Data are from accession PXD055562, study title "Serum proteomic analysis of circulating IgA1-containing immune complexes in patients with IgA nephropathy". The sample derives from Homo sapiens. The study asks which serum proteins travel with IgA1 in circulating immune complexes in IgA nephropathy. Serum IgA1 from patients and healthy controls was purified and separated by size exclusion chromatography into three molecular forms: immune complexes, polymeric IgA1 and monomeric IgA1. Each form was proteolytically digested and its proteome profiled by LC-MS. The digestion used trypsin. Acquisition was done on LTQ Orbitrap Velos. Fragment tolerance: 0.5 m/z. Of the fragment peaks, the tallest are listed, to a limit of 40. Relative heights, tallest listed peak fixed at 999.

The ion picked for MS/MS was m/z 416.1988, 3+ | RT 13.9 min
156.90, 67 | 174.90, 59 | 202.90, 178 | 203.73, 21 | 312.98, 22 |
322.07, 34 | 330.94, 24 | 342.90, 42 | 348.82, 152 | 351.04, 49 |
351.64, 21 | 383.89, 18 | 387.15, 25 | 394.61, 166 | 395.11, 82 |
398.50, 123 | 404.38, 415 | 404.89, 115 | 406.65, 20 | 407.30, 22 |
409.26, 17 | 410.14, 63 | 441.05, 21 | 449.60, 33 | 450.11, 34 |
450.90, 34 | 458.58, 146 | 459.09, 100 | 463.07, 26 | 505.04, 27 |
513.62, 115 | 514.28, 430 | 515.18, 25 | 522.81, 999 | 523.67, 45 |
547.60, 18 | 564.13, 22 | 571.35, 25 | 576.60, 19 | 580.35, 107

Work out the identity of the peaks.
322.07 (y2 +FR), 564.13 (y4 +LE), 351.04 (y5^2 +H), 394.61 (y6^2 +S), 458.58 (y7^2 +Q), 522.81 (y8^2 +Q), 348.82 (y8^3), 580.35 (y9^2 +D), 202.90 (b2 +SD), 330.94 (b3 +Q), 459.09 (b4 +Q), 398.50 (b7^2 +SHL), 463.07 (b8^2 +E), 513.62 (y8-H2O^2), 312.98 (b3-H2O), 441.05 (b4-H2O)

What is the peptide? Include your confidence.
SDQQSHLEFR
ID confidence: 0.99
Other contenders: none close